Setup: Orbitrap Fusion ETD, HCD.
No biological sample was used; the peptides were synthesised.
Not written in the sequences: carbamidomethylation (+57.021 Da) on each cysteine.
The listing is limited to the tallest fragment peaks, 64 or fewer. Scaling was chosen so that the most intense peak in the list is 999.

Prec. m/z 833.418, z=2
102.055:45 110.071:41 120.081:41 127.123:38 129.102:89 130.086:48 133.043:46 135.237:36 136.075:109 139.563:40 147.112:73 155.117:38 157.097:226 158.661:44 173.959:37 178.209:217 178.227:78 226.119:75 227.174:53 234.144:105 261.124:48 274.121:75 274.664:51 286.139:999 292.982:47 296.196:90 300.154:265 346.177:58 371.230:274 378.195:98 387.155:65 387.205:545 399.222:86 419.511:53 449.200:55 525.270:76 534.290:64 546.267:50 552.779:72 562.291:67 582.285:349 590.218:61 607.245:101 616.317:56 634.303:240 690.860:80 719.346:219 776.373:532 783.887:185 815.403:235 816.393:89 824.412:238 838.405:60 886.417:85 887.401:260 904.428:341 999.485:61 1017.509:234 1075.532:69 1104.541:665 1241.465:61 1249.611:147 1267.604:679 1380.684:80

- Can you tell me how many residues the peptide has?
  The peptide is 16 residues long.

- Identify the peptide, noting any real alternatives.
  1. VGEIYSLQGHGFGSSK [very high]

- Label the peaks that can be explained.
  147.11 is y1, 234.14 is y2, 378.20 is y4, 525.27 is y5, 582.29 is y6, 719.35 is y7, 776.37 is y8, 904.43 is y9, 1017.51 is y10, 1104.54 is y11, 552.78 is y11^2+, 1267.60 is y12, 634.30 is y12^2+, 1380.68 is y13, 690.86 is y13^2+, 783.89 is y15^2+, 157.10 is b2, 286.14 is b3, 399.22 is b4, 562.29 is b5, 130.09 is y1-NH3, 886.42 is y9-H2O, 887.40 is y9-NH3, 999.49 is y10-H2O, 1249.61 is y12-H2O, 129.10 is a2, 371.23 is a4, 534.29 is a5, 824.41 is precursor-H2O^2+, 300.15 is int(GEI), 102.06 is Imm-E, 110.07 is Imm-H, 120.08 is Imm-F, 136.08 is Imm-Y